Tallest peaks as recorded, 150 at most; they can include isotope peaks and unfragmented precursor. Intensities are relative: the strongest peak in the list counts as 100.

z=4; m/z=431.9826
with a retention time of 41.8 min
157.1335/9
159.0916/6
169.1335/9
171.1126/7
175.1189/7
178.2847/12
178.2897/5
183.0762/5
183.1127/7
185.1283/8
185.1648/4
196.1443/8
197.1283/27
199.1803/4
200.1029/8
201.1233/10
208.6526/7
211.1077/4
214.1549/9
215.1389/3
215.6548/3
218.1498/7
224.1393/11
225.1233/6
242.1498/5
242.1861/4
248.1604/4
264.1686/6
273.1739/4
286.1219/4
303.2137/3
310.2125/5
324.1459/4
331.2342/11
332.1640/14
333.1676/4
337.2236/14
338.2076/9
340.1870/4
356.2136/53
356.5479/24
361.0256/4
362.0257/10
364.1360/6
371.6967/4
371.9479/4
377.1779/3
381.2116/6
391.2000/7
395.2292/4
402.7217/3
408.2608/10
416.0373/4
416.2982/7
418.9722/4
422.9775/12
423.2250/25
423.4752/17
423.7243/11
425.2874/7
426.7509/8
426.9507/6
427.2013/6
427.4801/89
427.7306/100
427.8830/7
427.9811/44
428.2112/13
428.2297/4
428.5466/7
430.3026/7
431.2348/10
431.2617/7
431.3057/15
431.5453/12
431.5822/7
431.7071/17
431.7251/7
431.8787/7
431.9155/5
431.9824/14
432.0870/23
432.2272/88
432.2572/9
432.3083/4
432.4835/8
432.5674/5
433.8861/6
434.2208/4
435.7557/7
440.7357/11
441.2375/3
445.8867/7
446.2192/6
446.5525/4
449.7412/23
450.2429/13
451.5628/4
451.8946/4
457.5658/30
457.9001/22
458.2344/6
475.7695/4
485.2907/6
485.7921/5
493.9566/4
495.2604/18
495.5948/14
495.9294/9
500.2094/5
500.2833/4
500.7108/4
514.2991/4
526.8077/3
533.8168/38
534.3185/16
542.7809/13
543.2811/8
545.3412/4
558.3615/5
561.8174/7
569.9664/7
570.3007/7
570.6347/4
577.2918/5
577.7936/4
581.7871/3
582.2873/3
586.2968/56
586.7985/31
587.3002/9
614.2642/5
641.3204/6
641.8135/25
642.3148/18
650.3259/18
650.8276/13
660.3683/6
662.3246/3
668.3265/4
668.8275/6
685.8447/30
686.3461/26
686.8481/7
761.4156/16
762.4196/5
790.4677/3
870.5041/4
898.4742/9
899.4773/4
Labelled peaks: internal IA-CO = 157.13; immonium W = 159.09; internal IA = 185.13; internal AQ = 200.10; y3++ = 208.65; a2+ = 214.15; b2-H2O+ = 224.14; b2-NH3+ = 225.12; b2+ = 242.15; y4-H2O++ = 264.17; y4++ = 273.17; y2+ = 303.21; internal WH = 324.15; b3-H2O+ = 337.22; b3-NH3+ = 338.21; y12++++ = 371.70; y12++++ isotope = 371.95; y6++ = 381.21; y9+++ = 391.20; b4-H2O+ = 408.26; y3+ = 416.30; parent-H2O++++ = 427.48; parent-NH3++++ = 427.73; parent-NH3++++ isotope = 427.98; parent-NH3++++ 2nd isotope = 428.23; parent++++ = 431.98; y10+++ = 433.89; y10+++ isotope = 434.22; y7-H2O++ = 440.74; y7-H2O++ isotope = 441.24; y7++ = 449.74; y7++ isotope = 450.24; y11+++ = 457.57; y11+++ isotope = 457.90; y11+++ 2nd isotope = 458.23; y12+++ = 495.26; y12+++ isotope = 495.59; y12+++ 2nd isotope = 495.93; y8++ = 542.78; y8++ isotope = 543.28; y4+ = 545.34; y9-H2O++ = 577.29; y9-H2O++ isotope = 577.79; b10-H2O++ = 581.79; b10-H2O++ isotope = 582.29; y9++ = 586.30; y9++ isotope = 586.80; y9++ 2nd isotope = 587.30; y10-H2O++ = 641.32; y10-NH3++ = 641.81; y10-NH3++ isotope = 642.31; y10++ = 650.33; y10++ isotope = 650.83; y5+ = 660.37; y11++ = 685.84; y11++ isotope = 686.35; y11++ 2nd isotope = 686.85; y6+ = 761.42; y6+ isotope = 762.42; y7+ = 898.47; y7+ isotope = 899.48
Likeliest peptide: QLIAQSWHTDEIRK
How sure: 99%
Formula: C76H121N23O23
Mass error: +0.4 ppm
Explained intensity: 52%
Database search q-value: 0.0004

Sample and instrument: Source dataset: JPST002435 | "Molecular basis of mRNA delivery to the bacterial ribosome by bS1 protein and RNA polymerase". Biological source: Escherichia coli. Conditions of this sample: fraction: peptide SEC fraction 11. Protease: trypsin. For these measurements the instrument was Orbitrap Fusion Lumos.